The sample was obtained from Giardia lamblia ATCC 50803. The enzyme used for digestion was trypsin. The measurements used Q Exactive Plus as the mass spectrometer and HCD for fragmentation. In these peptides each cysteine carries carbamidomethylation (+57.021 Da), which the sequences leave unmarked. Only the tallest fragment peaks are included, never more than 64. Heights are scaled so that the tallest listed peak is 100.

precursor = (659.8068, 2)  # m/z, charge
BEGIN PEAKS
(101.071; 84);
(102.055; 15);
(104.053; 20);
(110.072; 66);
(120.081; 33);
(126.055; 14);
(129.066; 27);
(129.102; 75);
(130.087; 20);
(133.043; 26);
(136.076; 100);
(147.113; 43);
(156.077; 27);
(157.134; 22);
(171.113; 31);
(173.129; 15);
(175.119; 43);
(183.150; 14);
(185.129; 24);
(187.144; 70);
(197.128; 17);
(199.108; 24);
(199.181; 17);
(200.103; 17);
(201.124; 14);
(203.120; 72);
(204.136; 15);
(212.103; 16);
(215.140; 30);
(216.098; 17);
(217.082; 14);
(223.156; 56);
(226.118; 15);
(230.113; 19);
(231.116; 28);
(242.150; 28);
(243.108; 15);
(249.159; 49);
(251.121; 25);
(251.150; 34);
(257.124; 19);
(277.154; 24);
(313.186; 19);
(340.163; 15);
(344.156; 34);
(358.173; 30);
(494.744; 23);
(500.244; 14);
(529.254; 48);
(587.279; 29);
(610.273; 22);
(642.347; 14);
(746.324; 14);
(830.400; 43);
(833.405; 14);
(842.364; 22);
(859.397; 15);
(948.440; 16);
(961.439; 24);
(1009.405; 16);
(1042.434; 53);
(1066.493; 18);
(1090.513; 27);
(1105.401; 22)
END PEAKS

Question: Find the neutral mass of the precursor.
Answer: Mass (neutral) 1317.599 Da, computed as (m/z − 1.00728) × 2.

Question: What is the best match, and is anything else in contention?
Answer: GAQTMGSVSGVTSH [99%]

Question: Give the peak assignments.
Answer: 101.071: a2; 104.053: imm. M; 110.072: imm. H; 129.066: b2; 156.077: y1; 243.108: y2; 257.124: b3; 340.163: b4-H2O; 344.156: y3; 358.173: b4; 500.244: y5; 587.279: y6; 830.400: y9; 961.439: y10

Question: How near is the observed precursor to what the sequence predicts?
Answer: The error is +0.6 ppm, given a calculated m/z of 659.8064.